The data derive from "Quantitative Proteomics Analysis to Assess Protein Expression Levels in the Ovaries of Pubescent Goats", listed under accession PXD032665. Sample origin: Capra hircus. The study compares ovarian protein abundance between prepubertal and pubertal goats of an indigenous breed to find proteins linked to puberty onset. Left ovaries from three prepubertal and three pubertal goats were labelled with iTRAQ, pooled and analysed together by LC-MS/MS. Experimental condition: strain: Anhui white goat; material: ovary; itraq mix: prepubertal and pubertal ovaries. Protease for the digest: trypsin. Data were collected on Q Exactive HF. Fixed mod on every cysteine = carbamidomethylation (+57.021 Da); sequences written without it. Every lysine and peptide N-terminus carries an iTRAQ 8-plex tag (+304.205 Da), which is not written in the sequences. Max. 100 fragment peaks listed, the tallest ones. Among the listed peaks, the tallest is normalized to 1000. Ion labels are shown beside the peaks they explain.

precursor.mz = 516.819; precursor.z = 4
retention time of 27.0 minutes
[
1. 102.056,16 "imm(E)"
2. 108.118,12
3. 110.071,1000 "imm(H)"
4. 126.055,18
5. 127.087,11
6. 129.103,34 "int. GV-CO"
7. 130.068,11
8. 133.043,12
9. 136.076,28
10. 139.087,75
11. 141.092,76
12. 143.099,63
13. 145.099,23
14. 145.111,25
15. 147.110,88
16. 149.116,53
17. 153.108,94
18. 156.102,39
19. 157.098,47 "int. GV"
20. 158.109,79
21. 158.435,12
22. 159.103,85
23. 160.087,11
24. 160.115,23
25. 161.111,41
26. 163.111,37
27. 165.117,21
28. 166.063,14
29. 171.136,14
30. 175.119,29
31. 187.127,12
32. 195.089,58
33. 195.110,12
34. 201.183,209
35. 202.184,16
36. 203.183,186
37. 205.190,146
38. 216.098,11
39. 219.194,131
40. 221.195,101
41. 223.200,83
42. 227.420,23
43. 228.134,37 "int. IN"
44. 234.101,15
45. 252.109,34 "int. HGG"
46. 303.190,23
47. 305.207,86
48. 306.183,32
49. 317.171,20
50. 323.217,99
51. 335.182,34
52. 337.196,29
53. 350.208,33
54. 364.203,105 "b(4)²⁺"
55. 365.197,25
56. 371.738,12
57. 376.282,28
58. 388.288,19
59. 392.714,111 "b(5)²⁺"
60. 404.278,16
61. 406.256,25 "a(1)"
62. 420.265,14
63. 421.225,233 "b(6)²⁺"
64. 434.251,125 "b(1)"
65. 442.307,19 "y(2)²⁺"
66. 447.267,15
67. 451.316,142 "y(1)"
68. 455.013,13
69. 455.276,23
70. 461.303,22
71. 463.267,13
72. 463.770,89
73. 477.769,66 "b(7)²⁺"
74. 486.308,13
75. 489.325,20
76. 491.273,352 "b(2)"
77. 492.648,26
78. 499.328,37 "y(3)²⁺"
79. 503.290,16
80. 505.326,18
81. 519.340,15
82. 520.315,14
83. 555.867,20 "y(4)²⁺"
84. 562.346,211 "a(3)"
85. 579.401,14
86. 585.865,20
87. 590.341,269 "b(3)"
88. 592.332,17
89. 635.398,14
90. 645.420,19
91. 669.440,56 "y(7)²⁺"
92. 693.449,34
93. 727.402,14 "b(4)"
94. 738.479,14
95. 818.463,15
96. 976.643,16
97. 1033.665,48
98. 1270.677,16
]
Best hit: EGVHGGIINKK
Posterior probability: 99%
Mods: only the fixed ones
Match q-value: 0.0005
Protein: Profilin (A0A452EEI6)
Protein positions: 116-126
Protein's organism: Capra hircus
Order taken from the database: none